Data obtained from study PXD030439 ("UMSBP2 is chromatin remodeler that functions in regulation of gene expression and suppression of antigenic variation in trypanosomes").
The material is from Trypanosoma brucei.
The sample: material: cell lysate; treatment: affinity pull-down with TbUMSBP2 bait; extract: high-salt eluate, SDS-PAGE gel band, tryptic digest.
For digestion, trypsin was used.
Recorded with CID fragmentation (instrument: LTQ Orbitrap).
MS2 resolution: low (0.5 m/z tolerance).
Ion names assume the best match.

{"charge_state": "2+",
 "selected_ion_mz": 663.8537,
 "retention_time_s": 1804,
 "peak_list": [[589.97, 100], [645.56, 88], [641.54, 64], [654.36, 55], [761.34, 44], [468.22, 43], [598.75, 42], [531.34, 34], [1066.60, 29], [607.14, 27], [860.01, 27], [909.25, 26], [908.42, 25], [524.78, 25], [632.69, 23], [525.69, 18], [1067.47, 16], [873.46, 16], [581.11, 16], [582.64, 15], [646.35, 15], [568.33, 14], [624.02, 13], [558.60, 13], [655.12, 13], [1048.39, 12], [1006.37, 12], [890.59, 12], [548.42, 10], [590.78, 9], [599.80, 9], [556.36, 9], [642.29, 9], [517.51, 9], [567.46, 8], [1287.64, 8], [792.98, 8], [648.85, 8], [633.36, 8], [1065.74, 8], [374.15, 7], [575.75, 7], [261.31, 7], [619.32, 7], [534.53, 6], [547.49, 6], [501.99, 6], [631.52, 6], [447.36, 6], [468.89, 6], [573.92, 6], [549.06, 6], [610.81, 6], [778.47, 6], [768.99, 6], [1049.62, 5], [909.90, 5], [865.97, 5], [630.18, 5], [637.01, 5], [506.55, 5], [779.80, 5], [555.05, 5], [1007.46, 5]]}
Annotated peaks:
531.34 y5
761.34 y7
908.42 y8
1066.60 y10
261.31 b2
642.29 y6-H2O
548.42 b5-H2O
778.47 b7-H2O
654.36 prec-H2O++
1067.47 y10 M+1
Possible peptides:
#1 IFGTFTEPSTVK	fairly confident
Chemical formula: C62H95N13O19
Monoisotopic mass: 1325.6867 Da
Precursor mass error: +4.6 ppm
Bonds covered: 4 of 11
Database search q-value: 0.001
Taxon: Trypanosoma brucei
Observed mass: 1325.693 Da